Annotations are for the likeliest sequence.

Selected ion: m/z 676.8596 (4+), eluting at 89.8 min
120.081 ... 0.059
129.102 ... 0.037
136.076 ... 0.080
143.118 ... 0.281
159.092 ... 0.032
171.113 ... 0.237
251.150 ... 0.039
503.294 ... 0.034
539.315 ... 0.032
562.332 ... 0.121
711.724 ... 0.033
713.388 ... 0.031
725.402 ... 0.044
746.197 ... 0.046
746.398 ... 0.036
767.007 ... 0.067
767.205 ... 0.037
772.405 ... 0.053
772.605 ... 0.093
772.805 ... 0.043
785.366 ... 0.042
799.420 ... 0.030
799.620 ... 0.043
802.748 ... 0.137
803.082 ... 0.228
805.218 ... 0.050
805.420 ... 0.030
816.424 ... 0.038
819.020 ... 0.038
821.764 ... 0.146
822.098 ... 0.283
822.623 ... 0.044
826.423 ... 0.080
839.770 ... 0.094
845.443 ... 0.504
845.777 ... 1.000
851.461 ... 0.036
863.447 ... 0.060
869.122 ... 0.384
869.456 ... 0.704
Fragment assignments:
ion	m/z
y9 2+	562.332
y16 3+	711.724
y20 3+	821.764
y21 3+	845.443
y22 3+	869.122
b2	171.113
y1-H2O	129.102
y8-NH3 2+	503.294
a2	143.118
immonium Y	136.076
immonium W	159.092
y20 3+ isotope	822.098
y21 3+ isotope	845.777
y22 3+ isotope	869.456
Suggested sequence: VAAGSADRYLYIWDTTSRRVLYK
Certainty: strong, 90%
Bonds covered: 5 of 22 | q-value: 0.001 | Protein match: U5 small nuclear ribonucleoprotein 40 kDa protein (LOC113503864, A0A7E5WNS6) | Protein positions: 291-313 | Observed mass: 2703.409 Da | Stretches of unproven order: G4-D7, R8-D14, T15-K23

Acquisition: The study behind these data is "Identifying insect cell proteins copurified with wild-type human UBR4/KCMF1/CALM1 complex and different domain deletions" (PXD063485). Sample: Trichoplusia ni. The digest was prepared with trypsin. The mass spectrometer used was Orbitrap Exploris 480, with HCD as the fragmentation method.